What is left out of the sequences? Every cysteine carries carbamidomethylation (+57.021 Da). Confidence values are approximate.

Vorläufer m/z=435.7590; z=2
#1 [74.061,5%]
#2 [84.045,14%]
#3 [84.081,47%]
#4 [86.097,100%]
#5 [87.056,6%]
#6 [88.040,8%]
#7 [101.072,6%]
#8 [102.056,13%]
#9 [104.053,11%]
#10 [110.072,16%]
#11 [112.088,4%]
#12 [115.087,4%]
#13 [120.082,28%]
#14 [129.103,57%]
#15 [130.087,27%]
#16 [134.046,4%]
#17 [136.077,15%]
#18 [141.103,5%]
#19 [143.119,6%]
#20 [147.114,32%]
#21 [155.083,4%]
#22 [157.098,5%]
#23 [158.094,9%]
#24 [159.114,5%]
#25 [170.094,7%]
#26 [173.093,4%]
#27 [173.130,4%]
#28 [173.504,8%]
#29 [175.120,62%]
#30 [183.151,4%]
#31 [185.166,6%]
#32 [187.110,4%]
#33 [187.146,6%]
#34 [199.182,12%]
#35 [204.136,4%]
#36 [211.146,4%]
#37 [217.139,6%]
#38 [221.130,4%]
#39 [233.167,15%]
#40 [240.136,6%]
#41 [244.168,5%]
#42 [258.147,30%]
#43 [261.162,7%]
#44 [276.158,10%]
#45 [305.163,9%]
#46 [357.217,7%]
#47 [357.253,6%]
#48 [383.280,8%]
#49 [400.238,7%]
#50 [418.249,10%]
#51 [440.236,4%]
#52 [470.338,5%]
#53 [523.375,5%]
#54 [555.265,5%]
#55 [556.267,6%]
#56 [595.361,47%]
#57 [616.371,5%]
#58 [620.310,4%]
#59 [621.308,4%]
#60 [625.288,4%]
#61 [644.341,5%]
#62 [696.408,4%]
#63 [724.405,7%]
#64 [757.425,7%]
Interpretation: LLRPDEK
Chance of being right: 95%
Mods: none
Formula: C38H67N11O12
Source protein: ATP-dependent 6-phosphofructokinase subunit beta (PFK2, P16862)
Protein positions: 60-66
Protein's organism: Saccharomyces cerevisiae
Measured neutral mass: 869.503 Da
Cleavage: one end was not made by the enzyme
Fragment annotation:
- 86.097: L/I immonium
- 129.103: y1-H2O
- 84.081: K-NH3 immonium
- 595.361: b5
- 147.114: y1
- 258.147: y2-H2O
- 130.087: y1-NH3
- 84.045: E-H2O immonium
- 102.056: E immonium
- 199.182: a2
- 276.158: y2
- 383.280: b3
- 88.040: D immonium
- 757.425: y6
- 724.405: b6
- 644.341: y5
- 696.408: a6
- 112.088: R-NH3 immonium

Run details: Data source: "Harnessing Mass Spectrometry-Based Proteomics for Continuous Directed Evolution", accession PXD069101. This sample is of Saccharomyces cerevisiae origin. Sample conditions: method: nano C18 LC, Orbitrap Fusion DDA, label-free. Protein cleavage by trypsin. Ions fragmented via HCD.